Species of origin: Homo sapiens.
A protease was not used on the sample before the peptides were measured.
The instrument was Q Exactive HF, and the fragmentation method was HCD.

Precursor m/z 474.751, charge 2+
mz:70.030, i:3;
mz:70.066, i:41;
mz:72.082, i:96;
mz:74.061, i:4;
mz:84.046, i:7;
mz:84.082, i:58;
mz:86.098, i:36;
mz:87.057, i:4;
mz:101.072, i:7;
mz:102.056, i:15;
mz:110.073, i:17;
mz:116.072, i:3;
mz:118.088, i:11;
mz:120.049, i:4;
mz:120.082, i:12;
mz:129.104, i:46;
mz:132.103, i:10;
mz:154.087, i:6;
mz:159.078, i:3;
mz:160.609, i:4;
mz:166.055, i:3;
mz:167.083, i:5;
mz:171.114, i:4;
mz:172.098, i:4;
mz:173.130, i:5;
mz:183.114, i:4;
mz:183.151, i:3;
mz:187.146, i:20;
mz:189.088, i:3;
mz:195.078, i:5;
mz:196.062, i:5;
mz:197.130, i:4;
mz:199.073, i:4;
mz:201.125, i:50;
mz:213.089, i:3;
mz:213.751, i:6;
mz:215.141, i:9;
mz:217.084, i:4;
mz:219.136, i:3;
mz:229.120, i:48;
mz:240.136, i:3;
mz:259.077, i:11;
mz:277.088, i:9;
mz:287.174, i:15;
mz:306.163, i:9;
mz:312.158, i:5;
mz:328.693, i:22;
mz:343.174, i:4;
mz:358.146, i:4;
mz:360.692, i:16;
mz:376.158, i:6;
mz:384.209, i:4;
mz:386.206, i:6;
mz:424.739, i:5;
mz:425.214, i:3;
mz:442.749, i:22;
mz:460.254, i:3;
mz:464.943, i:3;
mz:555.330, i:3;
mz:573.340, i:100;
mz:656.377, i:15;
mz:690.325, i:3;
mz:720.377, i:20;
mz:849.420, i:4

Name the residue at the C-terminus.
Leucine or isoleucine, written L/I.

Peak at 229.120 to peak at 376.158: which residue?
A difference of 147.038 is observed; it matches methionine (M) with oxidation, residue mass 147.035.

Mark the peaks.
70.066 immonium P; 72.082 immonium V; 74.061 immonium T; 84.046 immonium E-H2O; 86.098 immonium L/I; 102.056 immonium E; 132.103 y1+; 201.125 a2+; 215.141 y2-H2O+; 229.120 b2+; 259.077 int(EM[+15.9949]-H2O); 277.088 int(EM[+15.9949]); 287.174 y5++; 312.158 b3-CH4SO+; 328.693 y6-CH4SO++; 358.146 b3-H2O+; 360.692 y6++; 376.158 b3+; 425.214 y7++; 442.749 precursor-CH4SO++; 555.330 y5-H2O+; 573.340 y5+; 656.377 y6-CH4SO+; 720.377 y6+; 849.420 y7+

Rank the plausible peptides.
- VEM[+15.9949]PSRTL [near certain]

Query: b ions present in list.
b2 and b3.

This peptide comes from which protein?
Regulating synaptic membrane exocytosis protein 4 (RIMS4, Q9H426), residues 52 to 59.

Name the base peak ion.
What appears at m/z 573.340 is y5+, namely the last 5 residues (PSRTL), charge 1+.